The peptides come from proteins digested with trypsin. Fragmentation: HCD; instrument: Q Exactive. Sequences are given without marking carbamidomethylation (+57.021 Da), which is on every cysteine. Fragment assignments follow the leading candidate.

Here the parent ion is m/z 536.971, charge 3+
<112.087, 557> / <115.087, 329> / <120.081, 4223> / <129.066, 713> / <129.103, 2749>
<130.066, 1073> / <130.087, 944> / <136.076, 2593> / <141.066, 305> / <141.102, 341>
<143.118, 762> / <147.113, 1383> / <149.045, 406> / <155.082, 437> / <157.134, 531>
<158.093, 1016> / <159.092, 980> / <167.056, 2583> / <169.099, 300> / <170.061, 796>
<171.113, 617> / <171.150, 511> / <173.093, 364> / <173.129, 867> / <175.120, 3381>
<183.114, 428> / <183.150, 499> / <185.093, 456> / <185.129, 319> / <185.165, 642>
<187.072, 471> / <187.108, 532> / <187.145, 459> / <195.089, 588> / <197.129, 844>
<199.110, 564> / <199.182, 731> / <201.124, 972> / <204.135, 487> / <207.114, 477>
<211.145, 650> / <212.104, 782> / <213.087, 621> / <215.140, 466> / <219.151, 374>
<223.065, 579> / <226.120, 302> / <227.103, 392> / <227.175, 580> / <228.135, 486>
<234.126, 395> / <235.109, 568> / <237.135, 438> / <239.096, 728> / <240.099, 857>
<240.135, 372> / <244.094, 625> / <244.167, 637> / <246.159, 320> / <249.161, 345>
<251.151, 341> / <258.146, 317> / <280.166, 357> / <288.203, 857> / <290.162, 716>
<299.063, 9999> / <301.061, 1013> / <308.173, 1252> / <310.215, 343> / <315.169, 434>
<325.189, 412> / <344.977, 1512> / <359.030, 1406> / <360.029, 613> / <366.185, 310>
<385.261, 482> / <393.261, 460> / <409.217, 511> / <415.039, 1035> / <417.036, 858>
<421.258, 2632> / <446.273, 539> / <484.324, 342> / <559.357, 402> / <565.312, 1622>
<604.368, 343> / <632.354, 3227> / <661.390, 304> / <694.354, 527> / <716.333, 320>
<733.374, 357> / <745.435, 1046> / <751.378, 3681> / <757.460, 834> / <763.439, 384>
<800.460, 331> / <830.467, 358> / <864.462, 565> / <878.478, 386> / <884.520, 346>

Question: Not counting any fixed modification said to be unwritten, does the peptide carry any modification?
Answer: No, none.

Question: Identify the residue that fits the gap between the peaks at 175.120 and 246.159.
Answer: Gap: 71.039 | Match: alanine (A) | Residue mass: 71.037

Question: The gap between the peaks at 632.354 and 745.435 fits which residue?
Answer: A residue mass of 113.084, that of leucine or isoleucine (L/I), matches the observed gap of 113.081.

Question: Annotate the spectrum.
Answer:
112.087 → immonium R-NH3
136.076 → immonium Y
158.093 → y1-NH3
175.120 → y1
195.089 → b2
244.094 → GEG internal
246.159 → y2
290.162 → b3-H2O
308.173 → b3
325.189 → IPN internal
393.261 → a4
409.217 → y3
421.258 → b4
565.312 → y5
632.354 → b6
694.354 → y6
733.374 → y7-H2O
745.435 → b7
751.378 → y7
864.462 → y8

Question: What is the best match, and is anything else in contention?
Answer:
1. HGLIPNLLGEGVYAR (firm, 99%)

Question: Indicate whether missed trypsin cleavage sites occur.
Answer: Zero missed sites.

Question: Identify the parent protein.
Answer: Glycogen debranching enzyme (AGL, A0A286X9E0, Cavia porcellus), residues 1165 to 1179.